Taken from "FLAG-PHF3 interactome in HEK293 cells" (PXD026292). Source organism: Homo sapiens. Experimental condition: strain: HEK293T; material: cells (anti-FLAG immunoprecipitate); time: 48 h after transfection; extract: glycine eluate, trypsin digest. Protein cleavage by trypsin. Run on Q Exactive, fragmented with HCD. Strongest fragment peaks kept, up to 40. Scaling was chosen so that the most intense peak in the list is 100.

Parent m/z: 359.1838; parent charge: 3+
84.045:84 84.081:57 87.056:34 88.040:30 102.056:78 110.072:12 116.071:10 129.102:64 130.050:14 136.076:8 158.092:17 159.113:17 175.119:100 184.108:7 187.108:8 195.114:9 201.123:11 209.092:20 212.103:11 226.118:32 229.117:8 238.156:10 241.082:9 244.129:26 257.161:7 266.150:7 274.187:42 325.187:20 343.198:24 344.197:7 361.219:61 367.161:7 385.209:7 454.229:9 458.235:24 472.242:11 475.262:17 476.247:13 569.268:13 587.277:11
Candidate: DKVEENSVR
How sure: 99%
Calculated monoisotopic mass: 1074.5306 Da; Precursor error: -0.9 ppm; Matched intensity: 77%; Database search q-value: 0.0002; Protein's organism: Homo sapiens; Stretches of unproven order: D1-K2
Peak identities:
- y1 +R, 175.12
- y2 +V, 274.19
- y3 +S, 361.22
- y4 +N, 475.26
- b2 +DK, 244.13
- b3 +V, 343.20
- b4 +E, 472.24
- y1-NH3, 158.09
- y2-NH3, 257.16
- y3-NH3, 344.20
- y4-NH3, 458.24
- y5-NH3, 587.28
- b2-H2O, 226.12
- b3-H2O, 325.19
- b4-H2O, 454.23
- a1, 88.04
- int(SV-CO), 159.11
- int(SV), 187.11
- int(VE-CO), 201.12
- int(VE), 229.12
- E-H2O immonium, 84.05
- K-NH3 immonium, 84.08
- N immonium, 87.06
- E immonium, 102.06